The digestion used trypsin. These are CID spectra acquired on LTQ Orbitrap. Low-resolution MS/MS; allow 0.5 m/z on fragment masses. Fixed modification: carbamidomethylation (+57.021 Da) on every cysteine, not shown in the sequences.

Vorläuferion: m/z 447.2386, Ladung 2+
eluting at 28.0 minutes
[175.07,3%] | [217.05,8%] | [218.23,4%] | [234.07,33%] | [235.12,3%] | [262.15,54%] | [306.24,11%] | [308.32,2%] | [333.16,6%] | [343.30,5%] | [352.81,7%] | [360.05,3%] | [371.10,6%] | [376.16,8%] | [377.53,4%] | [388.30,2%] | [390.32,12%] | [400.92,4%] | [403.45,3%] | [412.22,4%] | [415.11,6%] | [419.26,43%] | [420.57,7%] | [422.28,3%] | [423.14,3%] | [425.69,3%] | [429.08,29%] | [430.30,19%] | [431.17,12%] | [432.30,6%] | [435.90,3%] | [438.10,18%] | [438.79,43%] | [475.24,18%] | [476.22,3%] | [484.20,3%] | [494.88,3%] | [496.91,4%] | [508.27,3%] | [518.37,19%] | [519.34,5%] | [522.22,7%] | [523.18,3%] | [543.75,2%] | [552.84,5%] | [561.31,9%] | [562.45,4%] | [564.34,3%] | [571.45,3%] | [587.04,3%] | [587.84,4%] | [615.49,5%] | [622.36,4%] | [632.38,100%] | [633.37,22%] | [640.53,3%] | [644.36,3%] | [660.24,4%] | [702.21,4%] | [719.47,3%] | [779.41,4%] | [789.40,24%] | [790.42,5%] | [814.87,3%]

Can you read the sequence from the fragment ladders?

For precursor m/z 447.2386 and charge 2+: neutral mass 892.463 Da.

y series read C-terminus first; origin at water plus a proton (19.018):
y1 175.07: +156.05 = R
y2 306.24: +131.17 = M
y3 419.26: +113.02 = L/I
y4 518.37: +99.11 = V
y5 632.38: +114.01 = N
y6 779.41: +147.03 = F
Last y ion to whole peptide (MH+): 114.06 = N

b ions, from the N-terminus, starting at a proton (1.007):
b2 262.15: +261.14 = a gap consistent with C(+57.02) + T, or F + N, or M(+15.99) + N
b3 376.16: +114.01 = N
b4 475.24: +99.08 = V
b6 719.47: +244.23 = a gap consistent with D + E, or F + P, or L/I + M, or M(+15.99) + P
From the end of the b ladder to the whole peptide (MH+, less water): 155.99 = R

Spectrum assigned to NFNVIMR (calc. 892.459 Da). Caveat: nothing in these steps tells L from I.

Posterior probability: 99%
Fragment ions: y1 +R 175.07, y2 +M 306.24, y3 +I 419.26, y4 +V 518.37, y5 +N 632.38, y6 +F 779.41, y6^2+ 390.32, b2 +NF 262.15, b3 +N 376.16, b4 +V 475.24, b6 +IM 719.47, a2 234.07, parent-18^2+ 438.10, b4 isotope 476.22, y4 isotope 519.34, y5 isotope 633.37